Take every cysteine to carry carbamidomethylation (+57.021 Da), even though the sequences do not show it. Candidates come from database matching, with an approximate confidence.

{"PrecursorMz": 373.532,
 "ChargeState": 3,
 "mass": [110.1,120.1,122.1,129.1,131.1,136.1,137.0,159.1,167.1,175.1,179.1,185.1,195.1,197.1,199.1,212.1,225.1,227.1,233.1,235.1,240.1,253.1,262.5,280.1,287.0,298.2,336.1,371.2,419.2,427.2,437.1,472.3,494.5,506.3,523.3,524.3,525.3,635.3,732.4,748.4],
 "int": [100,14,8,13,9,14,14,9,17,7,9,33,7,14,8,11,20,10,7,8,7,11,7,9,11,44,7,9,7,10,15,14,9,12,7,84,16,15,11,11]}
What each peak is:
- 185.1: y1 +R[+10.0083]
- 298.2: y2 +L
- 427.2: y3 +E
- 524.3: y4 +P
- 262.5: y4++
- 748.4: y6 +SH
- 336.1: y8+++ +QE
- 371.2: b3 +IQE
- 167.1: y1-H2O
- 280.1: y2-H2O
- 506.3: y4-H2O
- 225.1: b2-NH3
- 110.1: imm(H)
- 525.3: y4 isotope
Top candidate: IQESHPELR[+10.0083], probability 99%
Modifications: a heavy SILAC label on R9
Formula: C41[13C]6H77N11[15N]4O16
Monoisotopic mass: 1117.5755 Da
Matched intensity: 59%
Order not shown by the fragments: Q2-E3, S4-H5

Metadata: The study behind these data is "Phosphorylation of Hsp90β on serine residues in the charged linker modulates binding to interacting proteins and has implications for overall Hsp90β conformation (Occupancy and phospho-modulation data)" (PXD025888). Species of origin: Homo sapiens. Measured on Orbitrap Fusion. MS2 resolution: low (0.5 m/z tolerance).